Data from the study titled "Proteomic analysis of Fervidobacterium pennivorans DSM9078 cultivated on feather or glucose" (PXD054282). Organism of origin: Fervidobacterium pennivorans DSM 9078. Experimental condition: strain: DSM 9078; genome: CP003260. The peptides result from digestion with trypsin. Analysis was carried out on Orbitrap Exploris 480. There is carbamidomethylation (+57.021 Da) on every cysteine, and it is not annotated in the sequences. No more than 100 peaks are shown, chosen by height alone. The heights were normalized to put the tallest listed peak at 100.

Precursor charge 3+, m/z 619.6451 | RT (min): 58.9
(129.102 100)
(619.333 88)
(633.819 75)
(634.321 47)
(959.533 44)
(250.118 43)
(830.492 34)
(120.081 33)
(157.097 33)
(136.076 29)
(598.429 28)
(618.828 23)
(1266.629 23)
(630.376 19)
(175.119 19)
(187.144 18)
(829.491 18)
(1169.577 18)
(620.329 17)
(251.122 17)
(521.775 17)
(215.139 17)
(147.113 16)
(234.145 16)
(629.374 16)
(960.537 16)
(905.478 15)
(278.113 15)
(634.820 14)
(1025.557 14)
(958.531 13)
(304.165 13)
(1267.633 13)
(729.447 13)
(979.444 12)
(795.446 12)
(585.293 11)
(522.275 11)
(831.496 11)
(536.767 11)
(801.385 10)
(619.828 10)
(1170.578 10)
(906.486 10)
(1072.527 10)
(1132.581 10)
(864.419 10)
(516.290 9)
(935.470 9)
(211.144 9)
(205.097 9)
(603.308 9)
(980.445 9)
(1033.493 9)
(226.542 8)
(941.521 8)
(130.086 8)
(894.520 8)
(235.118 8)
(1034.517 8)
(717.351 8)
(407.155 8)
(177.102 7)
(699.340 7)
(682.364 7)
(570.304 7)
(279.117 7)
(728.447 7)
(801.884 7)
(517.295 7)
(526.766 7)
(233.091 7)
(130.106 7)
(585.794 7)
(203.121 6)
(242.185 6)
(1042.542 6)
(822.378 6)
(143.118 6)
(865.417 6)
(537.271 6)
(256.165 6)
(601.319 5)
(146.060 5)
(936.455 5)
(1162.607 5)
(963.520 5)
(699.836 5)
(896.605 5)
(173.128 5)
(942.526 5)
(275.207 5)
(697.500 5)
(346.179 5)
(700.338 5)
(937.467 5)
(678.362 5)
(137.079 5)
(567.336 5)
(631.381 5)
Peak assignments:
- imm F, 120.081
- a2, 129.102
- y1-NH3, 130.086
- a2 M+1, 130.106
- y1, 147.113
- b2, 157.097
- y2, 234.145
- b3, 256.165
- VGF internal, 304.165
- y9(2+), 536.767
- y9(2+) M+1, 537.271
- y10(2+), 585.293
- y10(2+) M+1, 585.794
- y11(2+), 633.819
- y11(2+) M+1, 634.321
- y11(2+) M+2, 634.820
- y12(2+), 699.340
- y12(2+) M+1, 699.836
- y12(2+) M+2, 700.338
- y14(2+), 801.385
- y14(2+) M+1, 801.884
- y7, 822.378
- y8, 935.470
- y9, 1072.527
- y10, 1169.577
- y10 M+1, 1170.578
- y11, 1266.629
- y11 M+1, 1267.633
Candidate: GVVGFMPPHLQTTEESK, probability 0.99
Mods: none
Elemental formula: C82H129N21O26S
Share of listed intensity explained: 37%
Protein match: Peptidase family protein (Ferpe_1345, H9UD29)
Species: Fervidobacterium pennivorans
Measured neutral mass: 1855.913 Da
Order not shown by the fragments: G1-V2, G4-F5, Q11-E15
Probably mixed in: NYETVLNNIR [z=2] - y1 175.119, b2 278.113, b3 407.155, y4 516.290, y5 629.374, y7 829.491, y8 958.531